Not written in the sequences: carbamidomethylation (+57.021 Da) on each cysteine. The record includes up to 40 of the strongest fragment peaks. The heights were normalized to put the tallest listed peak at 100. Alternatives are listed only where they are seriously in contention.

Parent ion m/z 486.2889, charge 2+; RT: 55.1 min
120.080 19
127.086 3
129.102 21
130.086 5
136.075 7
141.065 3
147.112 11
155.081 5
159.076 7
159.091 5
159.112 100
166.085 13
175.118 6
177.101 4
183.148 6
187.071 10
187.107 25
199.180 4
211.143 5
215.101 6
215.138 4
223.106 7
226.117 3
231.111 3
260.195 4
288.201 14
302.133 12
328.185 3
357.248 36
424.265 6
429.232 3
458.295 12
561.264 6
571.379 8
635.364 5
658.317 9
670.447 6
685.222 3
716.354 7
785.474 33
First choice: SVDVITPLK (prob. 99%)
Modifications: none | Chemical formula: C44H78N10O14 | Error: -6.8 ppm | Bonds covered: 7 of 8 | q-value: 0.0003 | From protein: Titin (Ttn, A2ASS6) | Organism: Mus musculus | Precursor neutral mass: 970.563 Da | Peptide ends: one end was not made by the enzyme | Residues whose order the peaks leave open: S1-V2
Marked peaks: 147.112 is y1; 260.195 is y2; 357.248 is y3; 458.295 is y4; 571.379 is y5; 670.447 is y6; 785.474 is y7; 187.107 is b2; 302.133 is b3; 129.102 is y1-H2O; 130.086 is y1-NH3; 159.112 is a2; 183.148 is internal-PL-CO; 211.143 is internal-PL; 215.101 is internal-VD; 215.138 is internal-IT; 328.185 is internal-DVI; 429.232 is internal-DVIT

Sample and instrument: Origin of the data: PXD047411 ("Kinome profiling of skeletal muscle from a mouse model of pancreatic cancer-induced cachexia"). Sample source (organism): Mus musculus. The study examines how pancreatic cancer-induced cachexia changes the active kinome of skeletal muscle. Mice received orthotopic pancreatic cancer cells or a sham surgery. Quadriceps muscle was collected when tumour-bearing mice showed cachexia and was profiled by kinase inhibitor bead enrichment and LC-MS/MS. Sample conditions: strain: C57BL/6J; material: quadriceps muscle; extract: multiplexed kinase inhibitor bead enrichment. Proteolysis was carried out with trypsin. Fragment spectra were generated by HCD and measured on Q Exactive HF.